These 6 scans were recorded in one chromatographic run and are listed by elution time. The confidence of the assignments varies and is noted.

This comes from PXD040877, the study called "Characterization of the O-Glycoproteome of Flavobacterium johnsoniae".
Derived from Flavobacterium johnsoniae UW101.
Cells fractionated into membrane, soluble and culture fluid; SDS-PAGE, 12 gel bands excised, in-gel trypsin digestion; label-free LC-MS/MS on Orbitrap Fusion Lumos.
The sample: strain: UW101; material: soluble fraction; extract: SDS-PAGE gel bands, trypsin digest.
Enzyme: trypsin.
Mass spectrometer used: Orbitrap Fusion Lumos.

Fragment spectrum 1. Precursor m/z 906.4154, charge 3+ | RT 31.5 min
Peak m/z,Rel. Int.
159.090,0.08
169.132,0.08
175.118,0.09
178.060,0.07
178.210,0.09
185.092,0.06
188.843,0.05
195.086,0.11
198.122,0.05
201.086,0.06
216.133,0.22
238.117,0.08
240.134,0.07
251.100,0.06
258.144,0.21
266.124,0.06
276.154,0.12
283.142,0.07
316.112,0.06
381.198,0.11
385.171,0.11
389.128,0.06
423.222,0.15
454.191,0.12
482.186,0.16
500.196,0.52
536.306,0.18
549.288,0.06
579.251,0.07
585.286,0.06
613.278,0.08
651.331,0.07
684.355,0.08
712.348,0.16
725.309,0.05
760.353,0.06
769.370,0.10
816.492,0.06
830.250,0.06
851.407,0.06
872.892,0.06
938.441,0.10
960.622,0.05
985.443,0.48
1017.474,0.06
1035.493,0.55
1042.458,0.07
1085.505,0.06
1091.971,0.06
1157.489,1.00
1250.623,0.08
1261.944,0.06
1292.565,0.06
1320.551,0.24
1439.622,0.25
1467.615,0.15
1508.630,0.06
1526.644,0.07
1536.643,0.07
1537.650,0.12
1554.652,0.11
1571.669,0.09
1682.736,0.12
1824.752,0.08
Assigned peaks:
- internal PS, 185.09
- internal SK-H2O, 198.12
- internal AE, 201.09
- internal SK, 216.13
- y2-H2O, 258.14
- y2, 276.15
- internal AED, 316.11
- b3, 381.20
- internal PSAE, 385.17
- internal TDGD, 389.13
- y3, 423.22
- internal PSAED, 500.20
- y4, 536.31
- b5, 549.29
- b11^2, 579.25
- internal PSAEDI, 613.28
- y5, 651.33
- a6, 684.36
- b6, 712.35
- b13-H2O^2, 725.31
- b7, 769.37
- y7, 851.41
- y8, 938.44
- b9, 985.44
- y9-H2O, 1017.47
- y9, 1035.49
- b10, 1042.46
- b11, 1157.49
- y11, 1250.62
- a12, 1292.57
- b12, 1320.55
- a13, 1439.62
- b13, 1467.62
- b14-H2O, 1536.64
- b14-H2O+i, 1537.65
- b14, 1554.65
- b15, 1682.74
Peptide candidates:
* AH(ox)RPAYGTDGDYFSKPSAEDIFEK (0.70)
Neutral mass: 2716.224 Da

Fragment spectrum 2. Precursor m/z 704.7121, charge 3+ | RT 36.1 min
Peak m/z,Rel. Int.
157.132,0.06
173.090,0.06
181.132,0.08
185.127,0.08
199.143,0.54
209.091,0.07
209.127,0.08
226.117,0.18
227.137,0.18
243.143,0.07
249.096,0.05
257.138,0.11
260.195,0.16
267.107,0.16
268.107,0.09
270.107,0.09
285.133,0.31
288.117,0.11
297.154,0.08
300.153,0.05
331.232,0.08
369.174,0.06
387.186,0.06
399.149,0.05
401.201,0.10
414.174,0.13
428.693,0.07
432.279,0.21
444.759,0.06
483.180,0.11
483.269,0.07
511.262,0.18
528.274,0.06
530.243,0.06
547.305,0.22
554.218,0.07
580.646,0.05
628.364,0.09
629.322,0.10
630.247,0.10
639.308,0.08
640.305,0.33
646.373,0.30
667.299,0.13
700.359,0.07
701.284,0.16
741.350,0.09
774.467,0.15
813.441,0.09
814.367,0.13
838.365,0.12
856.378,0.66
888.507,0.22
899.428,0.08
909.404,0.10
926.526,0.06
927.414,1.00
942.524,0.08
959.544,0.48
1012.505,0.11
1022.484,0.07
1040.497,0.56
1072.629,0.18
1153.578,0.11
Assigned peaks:
- internal AL-CO, 157.13
- internal TA, 173.09
- internal AL, 185.13
- a2, 199.14
- b2-H2O, 209.13
- b2, 227.14
- internal NK, 243.14
- internal HE-H2O, 249.10
- internal FH-CO, 257.14
- y2, 260.20
- internal HE, 267.11
- internal TDA-H2O, 270.11
- internal FH, 285.13
- internal TDA, 288.12
- internal DAL, 300.15
- y3, 331.23
- internal VDTA, 387.19
- internal TDAL, 401.20
- internal FHE, 414.17
- b7^2, 428.69
- y4, 432.28
- y8^2, 444.76
- internal HETD, 483.18
- a4, 483.27
- b4, 511.26
- y5, 547.31
- y6-H2O, 628.36
- b5, 640.31
- y6, 646.37
- b6, 741.35
- y7, 774.47
- b7-H2O, 838.37
- b7, 856.38
- y8, 888.51
- b8-H2O, 909.40
- b8, 927.41
- y9-NH3, 942.52
- y9, 959.54
- a9, 1012.51
- b9-H2O, 1022.48
- b9, 1040.50
- y10, 1072.63
- b10, 1153.58
Peptide candidates:
* (ac)-AIFHETDALIANKVDTALK (0.85)
Modifications: acetylation on the N-terminus; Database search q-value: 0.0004; Neutral mass: 2111.114 Da

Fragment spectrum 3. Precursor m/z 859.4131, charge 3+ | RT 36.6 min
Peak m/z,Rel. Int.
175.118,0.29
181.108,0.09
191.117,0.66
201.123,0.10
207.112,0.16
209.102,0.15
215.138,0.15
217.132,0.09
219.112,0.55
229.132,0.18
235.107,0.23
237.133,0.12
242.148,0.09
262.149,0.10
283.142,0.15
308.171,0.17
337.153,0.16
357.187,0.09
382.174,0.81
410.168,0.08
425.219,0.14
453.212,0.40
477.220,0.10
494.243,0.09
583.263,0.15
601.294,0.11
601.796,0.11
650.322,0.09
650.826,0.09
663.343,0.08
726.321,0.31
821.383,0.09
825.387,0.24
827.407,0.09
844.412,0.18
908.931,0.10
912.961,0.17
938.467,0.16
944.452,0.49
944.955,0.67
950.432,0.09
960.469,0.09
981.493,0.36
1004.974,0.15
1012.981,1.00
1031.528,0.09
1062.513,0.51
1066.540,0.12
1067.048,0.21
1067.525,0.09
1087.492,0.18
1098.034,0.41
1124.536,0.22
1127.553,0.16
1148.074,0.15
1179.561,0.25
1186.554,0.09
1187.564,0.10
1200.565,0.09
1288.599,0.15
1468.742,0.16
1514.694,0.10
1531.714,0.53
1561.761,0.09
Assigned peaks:
- y1, 175.12
- internal HA-CO, 181.11
- a2, 191.12
- internal YA-CO, 207.11
- internal HA, 209.10
- b2, 219.11
- internal YA, 235.11
- internal VH, 237.13
- y2, 262.15
- internal AVH, 308.17
- internal AER, 357.19
- b3, 382.17
- a4, 425.22
- b4, 453.21
- internal HAER, 494.24
- y5, 726.32
- y6, 825.39
- y13^2, 844.41
- y14^2, 908.93
- y7, 938.47
- y15^2, 944.45
- y15^2+i, 944.96
- y16^2, 1012.98
- y17^2, 1062.51
- y18^2, 1098.03
- y9, 1124.54
- y19^2, 1179.56
- y12-NH3, 1514.69
- y12, 1531.71
Peptide candidates:
* AFYAVHAERPFYGELVEFM(cam)SR (0.50)
* AFYAVHAERPFYGELVE(cam)FMSR (0.25)
Same sequence; the site is what is uncertain.
Neutral mass: 2575.217 Da

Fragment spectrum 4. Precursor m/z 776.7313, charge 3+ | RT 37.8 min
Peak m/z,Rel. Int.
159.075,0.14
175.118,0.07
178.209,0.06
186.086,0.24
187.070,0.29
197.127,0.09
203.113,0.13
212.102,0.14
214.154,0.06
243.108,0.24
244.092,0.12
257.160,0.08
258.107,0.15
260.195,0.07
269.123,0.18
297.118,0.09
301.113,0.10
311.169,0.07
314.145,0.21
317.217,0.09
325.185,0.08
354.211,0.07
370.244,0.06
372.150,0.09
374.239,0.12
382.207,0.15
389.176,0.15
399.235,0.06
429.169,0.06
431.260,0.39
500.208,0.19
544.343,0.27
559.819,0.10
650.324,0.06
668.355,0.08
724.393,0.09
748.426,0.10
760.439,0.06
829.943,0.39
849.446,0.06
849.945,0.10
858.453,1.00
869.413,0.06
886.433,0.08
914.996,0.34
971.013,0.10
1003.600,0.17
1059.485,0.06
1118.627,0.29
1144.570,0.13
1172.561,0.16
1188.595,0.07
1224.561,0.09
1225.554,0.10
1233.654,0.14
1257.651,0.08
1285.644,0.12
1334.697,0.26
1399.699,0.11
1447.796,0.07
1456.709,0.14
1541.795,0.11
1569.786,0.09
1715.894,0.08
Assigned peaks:
- a2, 159.08
- internal GQ, 186.09
- b2, 187.07
- internal PN, 212.10
- internal GGQ, 243.11
- internal DAG, 244.09
- b3, 258.11
- y2, 260.20
- internal GPN, 269.12
- b4-H2O, 297.12
- internal DAGG, 301.11
- internal AGGQ, 314.15
- y3, 317.22
- internal PNL, 325.19
- b5, 372.15
- y4, 374.24
- internal IGPN, 382.21
- y5, 431.26
- b6, 500.21
- y6, 544.34
- y10^2, 559.82
- y13^2, 724.39
- y15^2, 829.94
- y16-H2O^2, 849.45
- y16-NH3^2, 849.95
- y16^2, 858.45
- y17^2, 915.00
- y9, 1003.60
- y10, 1118.63
- y11, 1233.65
- y12, 1334.70
- y13, 1447.80
- y16, 1715.89
Peptide candidates:
* ADAGGQIGPNLTDDRW(kyn)ILGGGIK (0.85)
Modifications: oxidation to kynurenine on W16; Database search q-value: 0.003; Neutral mass: 2327.172 Da

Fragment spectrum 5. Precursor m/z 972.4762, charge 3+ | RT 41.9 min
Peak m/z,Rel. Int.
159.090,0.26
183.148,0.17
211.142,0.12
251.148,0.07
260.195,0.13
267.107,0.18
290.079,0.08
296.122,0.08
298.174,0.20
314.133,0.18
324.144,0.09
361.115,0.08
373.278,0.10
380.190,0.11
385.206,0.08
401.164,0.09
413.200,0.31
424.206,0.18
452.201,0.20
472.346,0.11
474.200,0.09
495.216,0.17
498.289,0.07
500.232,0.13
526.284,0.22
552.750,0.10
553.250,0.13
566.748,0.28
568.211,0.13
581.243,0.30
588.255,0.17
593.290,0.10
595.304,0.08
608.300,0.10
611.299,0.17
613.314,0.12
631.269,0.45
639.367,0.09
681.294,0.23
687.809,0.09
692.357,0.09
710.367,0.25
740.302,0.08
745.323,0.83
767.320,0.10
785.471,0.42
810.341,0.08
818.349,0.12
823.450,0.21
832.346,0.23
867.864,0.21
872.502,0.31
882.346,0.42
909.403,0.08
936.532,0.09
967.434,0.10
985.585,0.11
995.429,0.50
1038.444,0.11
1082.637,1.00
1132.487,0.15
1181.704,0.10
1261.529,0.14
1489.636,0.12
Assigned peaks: nothing assigned
Peptide candidates: no confident match
Neutral mass: 2914.407 Da

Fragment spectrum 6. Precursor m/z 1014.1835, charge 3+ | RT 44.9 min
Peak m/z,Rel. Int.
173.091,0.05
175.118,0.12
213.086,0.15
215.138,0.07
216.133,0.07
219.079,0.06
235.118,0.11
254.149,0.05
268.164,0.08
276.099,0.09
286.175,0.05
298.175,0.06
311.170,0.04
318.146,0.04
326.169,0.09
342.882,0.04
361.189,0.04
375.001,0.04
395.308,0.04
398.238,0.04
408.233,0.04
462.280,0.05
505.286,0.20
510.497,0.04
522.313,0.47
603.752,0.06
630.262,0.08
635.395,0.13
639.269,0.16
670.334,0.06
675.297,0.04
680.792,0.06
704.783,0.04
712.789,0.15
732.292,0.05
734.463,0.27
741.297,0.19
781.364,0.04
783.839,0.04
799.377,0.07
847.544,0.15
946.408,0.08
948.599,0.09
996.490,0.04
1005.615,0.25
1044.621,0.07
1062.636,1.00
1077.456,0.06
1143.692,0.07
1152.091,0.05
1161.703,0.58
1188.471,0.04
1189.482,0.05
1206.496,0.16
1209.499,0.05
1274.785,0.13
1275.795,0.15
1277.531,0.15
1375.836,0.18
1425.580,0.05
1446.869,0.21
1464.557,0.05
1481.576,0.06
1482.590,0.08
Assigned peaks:
- internal AT, 173.09
- y1, 175.12
- internal TL, 215.14
- internal SK, 216.13
- internal AM(ox), 219.08
- internal PH, 235.12
- internal IAT-H2O, 268.16
- internal AM(ox)G, 276.10
- internal IAT, 286.18
- internal M(ox)GI, 318.15
- y3-NH3, 408.23
- y4-NH3, 505.29
- y4, 522.31
- b10^2, 603.75
- b11-H2O^2, 630.26
- y5, 635.40
- b11^2, 639.27
- b12^2, 712.79
- b13-H2O^2, 732.29
- y6, 734.46
- b13^2, 741.30
- y7, 847.54
- b8, 946.41
- y8, 948.60
- y9, 1005.62
- y10-H2O, 1044.62
- y10, 1062.64
- b9, 1077.46
- y11-H2O, 1143.69
- y11, 1161.70
- b10, 1206.50
- y12, 1274.79
- y12+i, 1275.80
- b11, 1277.53
- y13, 1375.84
- y14, 1446.87
- b13-NH3, 1464.56
- b13, 1481.58
- b13+i, 1482.59
Peptide candidates:
* (ac)-EGISKEEMMEAM(ox)GIATLVGGTIVIPHLR (0.55)
Neutral mass: 3039.529 Da